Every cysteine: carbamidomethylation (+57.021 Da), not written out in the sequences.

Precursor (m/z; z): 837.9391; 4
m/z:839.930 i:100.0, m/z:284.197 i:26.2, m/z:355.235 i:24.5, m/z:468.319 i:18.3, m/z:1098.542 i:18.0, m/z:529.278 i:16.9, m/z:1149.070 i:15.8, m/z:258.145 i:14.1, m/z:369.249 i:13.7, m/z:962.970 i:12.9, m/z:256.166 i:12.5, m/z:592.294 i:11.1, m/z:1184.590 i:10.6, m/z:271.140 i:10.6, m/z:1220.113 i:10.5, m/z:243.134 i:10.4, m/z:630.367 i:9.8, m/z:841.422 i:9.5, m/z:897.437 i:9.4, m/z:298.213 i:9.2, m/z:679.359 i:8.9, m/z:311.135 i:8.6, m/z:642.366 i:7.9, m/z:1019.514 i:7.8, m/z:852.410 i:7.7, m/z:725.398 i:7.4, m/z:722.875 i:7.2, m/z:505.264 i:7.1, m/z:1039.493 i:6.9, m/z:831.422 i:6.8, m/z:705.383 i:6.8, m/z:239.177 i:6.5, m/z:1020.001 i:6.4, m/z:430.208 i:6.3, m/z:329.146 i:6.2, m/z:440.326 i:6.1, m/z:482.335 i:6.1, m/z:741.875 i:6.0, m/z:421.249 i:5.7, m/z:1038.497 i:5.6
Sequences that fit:
* VALALLEAQAATGTIMDPHSPESLSVDEAVRR as its M+1 isotope [90%]
Modified residues: none | Molecular formula: C143H239N41O49S | From protein: Epiplakin (EPPK1, P58107) | Protein positions: 959-990
Peak annotations:
m/z:839.930 i:100.0 ion:y15++, m/z:284.197 i:26.2 ion:b3, m/z:355.235 i:24.5 ion:b4, m/z:468.319 i:18.3 ion:b5, m/z:1098.542 i:18.0 ion:y20++, m/z:529.278 i:16.9 ion:none, m/z:1149.070 i:15.8 ion:y21++, m/z:258.145 i:14.1 ion:none, m/z:369.249 i:13.7 ion:internal ALAL, m/z:962.970 i:12.9 ion:y17++, m/z:256.166 i:12.5 ion:internal ALA, m/z:592.294 i:11.1 ion:none, m/z:1184.590 i:10.6 ion:y22++, m/z:271.140 i:10.6 ion:internal AQA, m/z:1220.113 i:10.5 ion:y23++, m/z:243.134 i:10.4 ion:internal LE, m/z:630.367 i:9.8 ion:y5, m/z:841.422 i:9.5 ion:none, m/z:897.437 i:9.4 ion:y16++, m/z:298.213 i:9.2 ion:internal LAL, m/z:679.359 i:8.9 ion:y12++, m/z:311.135 i:8.6 ion:internal EAQ-H2O, m/z:642.366 i:7.9 ion:none, m/z:1019.514 i:7.8 ion:y18++, m/z:852.410 i:7.7 ion:none, m/z:725.398 i:7.4 ion:none, m/z:722.875 i:7.2 ion:y13++, m/z:505.264 i:7.1 ion:none, m/z:1039.493 i:6.9 ion:none, m/z:831.422 i:6.8 ion:y15-NH3++, m/z:705.383 i:6.8 ion:none, m/z:239.177 i:6.5 ion:none, m/z:1020.001 i:6.4 ion:none, m/z:430.208 i:6.3 ion:none, m/z:329.146 i:6.2 ion:internal EAQ, m/z:440.326 i:6.1 ion:a5, m/z:482.335 i:6.1 ion:none, m/z:741.875 i:6.0 ion:none, m/z:421.249 i:5.7 ion:none, m/z:1038.497 i:5.6 ion:none

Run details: The analysed material came from Homo sapiens. Recorded for this sample: material: cell line; strain: OVCAR5. The protease here was trypsin. Spectra were acquired by HCD fragmentation.